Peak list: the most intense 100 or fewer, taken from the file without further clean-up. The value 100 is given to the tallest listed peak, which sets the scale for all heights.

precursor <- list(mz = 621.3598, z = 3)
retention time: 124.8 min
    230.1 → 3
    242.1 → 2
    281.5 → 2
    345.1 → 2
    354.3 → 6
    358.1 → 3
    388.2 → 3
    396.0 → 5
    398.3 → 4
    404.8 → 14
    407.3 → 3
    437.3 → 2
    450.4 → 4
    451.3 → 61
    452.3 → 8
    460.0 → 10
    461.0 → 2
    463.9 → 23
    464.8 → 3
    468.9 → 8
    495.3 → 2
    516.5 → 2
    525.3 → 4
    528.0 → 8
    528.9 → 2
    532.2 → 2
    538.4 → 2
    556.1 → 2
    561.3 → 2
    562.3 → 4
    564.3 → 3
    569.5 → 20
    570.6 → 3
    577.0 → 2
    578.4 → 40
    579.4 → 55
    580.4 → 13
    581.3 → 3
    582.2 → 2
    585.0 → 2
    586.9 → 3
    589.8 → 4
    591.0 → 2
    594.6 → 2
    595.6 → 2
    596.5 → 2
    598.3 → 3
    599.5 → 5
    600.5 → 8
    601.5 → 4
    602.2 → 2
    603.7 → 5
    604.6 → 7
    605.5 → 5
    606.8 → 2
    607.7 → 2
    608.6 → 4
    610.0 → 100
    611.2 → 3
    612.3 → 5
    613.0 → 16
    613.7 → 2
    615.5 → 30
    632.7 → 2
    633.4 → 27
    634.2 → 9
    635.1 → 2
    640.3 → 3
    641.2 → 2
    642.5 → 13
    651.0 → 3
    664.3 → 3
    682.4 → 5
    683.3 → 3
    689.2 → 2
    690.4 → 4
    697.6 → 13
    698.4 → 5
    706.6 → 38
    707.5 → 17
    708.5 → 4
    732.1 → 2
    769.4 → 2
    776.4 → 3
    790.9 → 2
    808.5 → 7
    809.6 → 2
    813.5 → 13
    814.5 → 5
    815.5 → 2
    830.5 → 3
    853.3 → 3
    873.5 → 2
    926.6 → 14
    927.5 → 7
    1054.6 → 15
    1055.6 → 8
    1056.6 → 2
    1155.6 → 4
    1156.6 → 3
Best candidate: (tmtpro)-YLTMLQTQQK(tmtpro) (prob. 99%)
PTMs: a TMTpro tag on the N-terminus and a TMTpro tag on K10
Cleavages seen: 7 of 9
Protein match: Dystonin (DST, Q03001)
Protein positions: 5100-5109
Order taken from the database: Y1-T3
Peak identities:
* 451.3 = y1
* 579.4 = y2
* 707.5 = y3
* 808.5 = y4
* 404.8 = y4²⁺
* 468.9 = y5²⁺
* 682.4 = b3
* 813.5 = b4
* 926.6 = b5
* 463.9 = b5²⁺
* 1054.6 = b6
* 528.0 = b6²⁺
* 578.4 = b7²⁺
* 642.5 = b8²⁺
* 706.6 = b9²⁺
* 690.4 = y3-NH3
* 460.0 = y5-H2O²⁺
* 569.5 = b7-H2O²⁺
* 633.4 = b8-H2O²⁺
* 697.6 = b9-H2O²⁺
* 615.5 = prec-H2O³⁺
* 452.3 = y1 13C
* 580.4 = y2 13C
* 708.5 = y3 13C
* 809.6 = y4 13C
* 814.5 = b4 13C
* 927.5 = b5 13C
* 1055.6 = b6 13C

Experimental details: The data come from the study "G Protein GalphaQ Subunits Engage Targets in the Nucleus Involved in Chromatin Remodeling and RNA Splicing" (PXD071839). The biological material was derived from Homo sapiens. Proximity labeling screen to identify signaling partners of the G protein alpha subunit Galphaq in HEK293A cells using TurboID fused to wild-type or constitutively active (Q209L) Galphaq, with a plasma membrane-targeted TurboID-CaaX as a non-specific control, each in triplicate. Biotinylated proteins were captured by streptavidin and quantified by TMT10plex multiplexed LC-MS/MS. Experimental condition: strain: HEK293A; material: cells; extract: streptavidin pulldown of biotinylated proteins; multiplexed conditions: Galphaq(Q209L)-TurboID, Galphaq(wild type)-TurboID, TurboID-CaaX control. Proteolysis was carried out with trypsin. Instrument: Orbitrap Fusion (fragmentation by CID). Fragment masses are of low resolution, good to about 0.5 m/z.